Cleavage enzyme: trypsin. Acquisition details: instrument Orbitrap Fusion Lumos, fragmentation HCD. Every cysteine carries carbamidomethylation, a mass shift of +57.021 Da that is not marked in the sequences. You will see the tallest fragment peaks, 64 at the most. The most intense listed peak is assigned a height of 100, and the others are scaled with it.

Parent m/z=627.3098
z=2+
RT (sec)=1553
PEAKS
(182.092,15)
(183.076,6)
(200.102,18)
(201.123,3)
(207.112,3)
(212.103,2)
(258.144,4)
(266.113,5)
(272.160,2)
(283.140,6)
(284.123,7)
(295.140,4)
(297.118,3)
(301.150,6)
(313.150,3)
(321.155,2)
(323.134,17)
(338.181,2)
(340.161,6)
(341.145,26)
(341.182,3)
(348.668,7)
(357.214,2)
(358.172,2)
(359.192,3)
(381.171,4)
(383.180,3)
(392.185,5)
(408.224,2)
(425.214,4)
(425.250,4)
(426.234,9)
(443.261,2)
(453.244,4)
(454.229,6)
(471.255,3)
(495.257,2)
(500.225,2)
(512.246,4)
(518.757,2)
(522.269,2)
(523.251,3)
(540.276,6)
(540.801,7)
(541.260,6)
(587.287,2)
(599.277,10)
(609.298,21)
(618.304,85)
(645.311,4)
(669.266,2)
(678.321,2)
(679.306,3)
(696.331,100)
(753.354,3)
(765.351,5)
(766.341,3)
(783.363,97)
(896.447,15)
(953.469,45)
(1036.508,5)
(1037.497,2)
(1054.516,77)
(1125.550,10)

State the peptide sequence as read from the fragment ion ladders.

Since the precursor at m/z 627.3098 has charge 2+, its neutral mass is 1252.605 Da.

Take water plus a proton (19.018) as the start and read the y series from the C-terminus:
y2 338.181: +319.163 = a gap that may be R + Y (this step gives no order)
y3 425.214: +87.033 = S
y4 512.246: +87.032 = S
y5 599.277: +87.031 = S
y6 696.331: +97.054 = P
y7 783.363: +87.032 = S
y8 896.447: +113.084 = L/I
y9 953.469: +57.022 = G
y10 1054.516: +101.047 = T
y11 1125.550: +71.034 = A
Step from the last y ion to MH+: 128.06 = Q

b series, read from the N-terminus, starting from a proton (1.007):
b2 200.102: +199.095 = a gap that may be A + Q (this step gives no order)
b3 301.150: +101.048 = T
b4 358.172: +57.022 = G
b5 471.255: +113.083 = L/I

Sequence with mass gaps: QATGLSPSSS{319.163}. L is written for L/I.

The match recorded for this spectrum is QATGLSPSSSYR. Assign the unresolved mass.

319.163 = YR (calculated 319.164)
Its calculated mass is 1252.605 Da, and the precursor gives 1252.605.

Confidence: high, 99%
What each peak is:
| m/z | ion |
|---|---|
| 182.09 | b2-H2O |
| 183.08 | b2-NH3 |
| 200.10 | b2 |
| 201.12 | internal LS |
| 258.14 | internal GLS |
| 272.16 | internal TGL |
| 283.14 | b3-H2O |
| 284.12 | b3-NH3 |
| 301.15 | b3 |
| 321.16 | y2-NH3 |
| 338.18 | y2 |
| 340.16 | b4-H2O |
| 341.15 | b4-NH3 |
| 348.67 | y6++ |
| 358.17 | b4 |
| 359.19 | internal TGLS |
| 383.18 | y7-H2O++ |
| 392.19 | y7++ |
| 425.21 | y3 |
| 443.26 | a5 |
| 453.24 | b5-H2O |
| 454.23 | b5-NH3 |
| 471.26 | b5 |
| 512.25 | y4 |
| 518.76 | y10-H2O++ |
| 540.28 | b6-H2O |
| 541.26 | b6-NH3 |
| 599.28 | y5 |
| 618.30 | parent-H2O++ |
| 678.32 | y6-H2O |
| 679.31 | y6-NH3 |
| 696.33 | y6 |
| 765.35 | y7-H2O |
| 766.34 | y7-NH3 |
| 783.36 | y7 |
| 896.45 | y8 |
| 953.47 | y9 |
| 1036.51 | y10-H2O |
| 1037.50 | y10-NH3 |
| 1054.52 | y10 |
| 1125.55 | y11 |